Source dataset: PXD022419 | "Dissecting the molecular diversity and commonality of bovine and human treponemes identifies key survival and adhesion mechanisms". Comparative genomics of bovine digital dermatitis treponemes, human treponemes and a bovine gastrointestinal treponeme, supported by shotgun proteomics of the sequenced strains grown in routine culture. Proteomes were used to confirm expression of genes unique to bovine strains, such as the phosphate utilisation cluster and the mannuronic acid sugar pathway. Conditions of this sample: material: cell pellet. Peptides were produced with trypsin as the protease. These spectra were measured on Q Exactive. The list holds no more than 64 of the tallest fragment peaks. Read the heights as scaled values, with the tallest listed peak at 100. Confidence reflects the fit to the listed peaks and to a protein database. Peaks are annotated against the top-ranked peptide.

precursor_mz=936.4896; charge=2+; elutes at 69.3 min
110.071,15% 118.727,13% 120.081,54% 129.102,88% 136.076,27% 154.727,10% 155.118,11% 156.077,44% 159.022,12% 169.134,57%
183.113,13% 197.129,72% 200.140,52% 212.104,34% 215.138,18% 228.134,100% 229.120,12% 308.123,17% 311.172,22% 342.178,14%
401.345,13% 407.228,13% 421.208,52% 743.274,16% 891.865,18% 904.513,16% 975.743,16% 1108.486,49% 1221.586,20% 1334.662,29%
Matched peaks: 110.071 Imm-H, 120.081 Imm-F, 156.077 y1, 169.134 internal PV-CO, 197.129 internal PV, 200.140 a2, 212.104 internal NP, 228.134 b2, 311.172 internal NPV, 342.178 b3, 1108.486 y9, 1221.586 y10, 1334.662 y11
Rank 1: NLNPVILFFQSEGEKH (0.90)
Elemental formula: C86H130N22O25 | Precursor mass error: +3.7 ppm | Share of listed intensity explained: 61% | Backbone bonds with an ion: 6 of 15 | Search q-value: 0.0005 | Measured neutral mass: 1870.965 Da